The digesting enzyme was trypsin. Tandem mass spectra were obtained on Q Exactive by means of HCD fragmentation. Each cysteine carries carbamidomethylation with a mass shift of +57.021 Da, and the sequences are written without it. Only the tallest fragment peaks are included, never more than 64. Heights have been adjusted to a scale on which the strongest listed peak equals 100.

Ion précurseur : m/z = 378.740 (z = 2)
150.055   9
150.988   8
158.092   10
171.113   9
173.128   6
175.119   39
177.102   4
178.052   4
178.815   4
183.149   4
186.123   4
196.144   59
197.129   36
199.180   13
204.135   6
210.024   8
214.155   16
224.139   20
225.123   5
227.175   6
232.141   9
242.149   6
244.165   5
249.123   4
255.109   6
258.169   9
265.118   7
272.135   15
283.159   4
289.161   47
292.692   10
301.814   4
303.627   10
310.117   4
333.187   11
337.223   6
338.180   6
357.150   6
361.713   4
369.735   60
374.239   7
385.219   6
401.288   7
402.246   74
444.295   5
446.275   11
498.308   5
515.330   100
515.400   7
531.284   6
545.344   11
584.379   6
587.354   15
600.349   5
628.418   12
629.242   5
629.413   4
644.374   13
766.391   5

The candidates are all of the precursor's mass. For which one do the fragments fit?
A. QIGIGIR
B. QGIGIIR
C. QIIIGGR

Answer: C (QIIIGGR).

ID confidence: 0.98
Peaks accounted for: 158.092 (y1-17), 171.113 (internal IG), 175.119 (y1), 199.180 (internal II-28), 214.155 (a2), 224.139 (b2-18), 225.123 (b2-17), 227.175 (internal II), 232.141 (y2), 242.149 (b2), 258.169 (y5(2+)), 272.135 (y3-17), 289.161 (y3), 337.223 (b3-18), 369.735 (p-18(2+)), 385.219 (y4-17), 402.246 (y4), 498.308 (y5-17), 515.330 (y5), 628.418 (y6)